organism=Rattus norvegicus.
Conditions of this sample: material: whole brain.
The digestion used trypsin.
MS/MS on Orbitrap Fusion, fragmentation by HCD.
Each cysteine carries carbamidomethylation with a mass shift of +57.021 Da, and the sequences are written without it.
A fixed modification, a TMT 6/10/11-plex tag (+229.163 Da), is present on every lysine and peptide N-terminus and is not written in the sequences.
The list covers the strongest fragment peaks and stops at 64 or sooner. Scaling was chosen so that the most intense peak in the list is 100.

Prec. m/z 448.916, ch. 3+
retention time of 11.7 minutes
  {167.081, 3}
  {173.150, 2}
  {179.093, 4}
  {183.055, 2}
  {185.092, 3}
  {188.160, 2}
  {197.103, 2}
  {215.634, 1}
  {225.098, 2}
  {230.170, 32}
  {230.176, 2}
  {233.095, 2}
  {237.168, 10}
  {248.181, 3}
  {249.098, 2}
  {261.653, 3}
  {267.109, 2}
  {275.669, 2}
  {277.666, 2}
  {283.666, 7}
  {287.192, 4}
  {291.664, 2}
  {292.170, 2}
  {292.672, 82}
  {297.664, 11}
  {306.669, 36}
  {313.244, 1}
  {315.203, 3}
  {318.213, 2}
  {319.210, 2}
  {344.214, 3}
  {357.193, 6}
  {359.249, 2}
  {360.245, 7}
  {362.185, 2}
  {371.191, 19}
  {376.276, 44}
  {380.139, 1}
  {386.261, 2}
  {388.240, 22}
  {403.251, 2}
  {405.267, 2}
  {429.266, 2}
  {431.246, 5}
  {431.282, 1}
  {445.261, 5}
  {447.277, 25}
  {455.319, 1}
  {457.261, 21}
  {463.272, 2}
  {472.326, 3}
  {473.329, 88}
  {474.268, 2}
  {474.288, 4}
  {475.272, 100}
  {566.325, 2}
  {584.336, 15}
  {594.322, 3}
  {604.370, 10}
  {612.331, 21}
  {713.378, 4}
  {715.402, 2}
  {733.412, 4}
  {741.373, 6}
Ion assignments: y1 = 376.276, y2 = 473.329, y2++ = 237.168, y3 = 604.370, y4 = 733.412, b1 = 287.192, b2 = 388.240, b3 = 475.272, b4 = 612.331, b4++ = 306.669, b5 = 741.373, b5++ = 371.191, y1-NH3 = 359.249, y2-H2O = 455.319, y4-H2O = 715.402, b3-H2O = 457.261, b4-H2O = 594.322, b4-H2O++ = 297.664, b5-H2O++ = 362.185, a2 = 360.245, a3 = 447.277, a4 = 584.336, a5 = 713.378, internal SH-CO = 197.103, internal SH = 225.098, internal HE-H2O = 249.098, internal HE = 267.109, intact tag = 230.170
Potential peptides:
  GTSHEMPK (confidence 0.99)
PTMs: only the fixed ones
Molecular formula: C52[13C]8H99N13[15N]2O17S
Cleavages seen: 7 of 7
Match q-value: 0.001
Protein: Kinesin-like protein (Kif3b, A0ABK0LAF7)
Organism: Rattus norvegicus
Measured neutral mass: 1343.726 Da
Order not shown by the fragments: none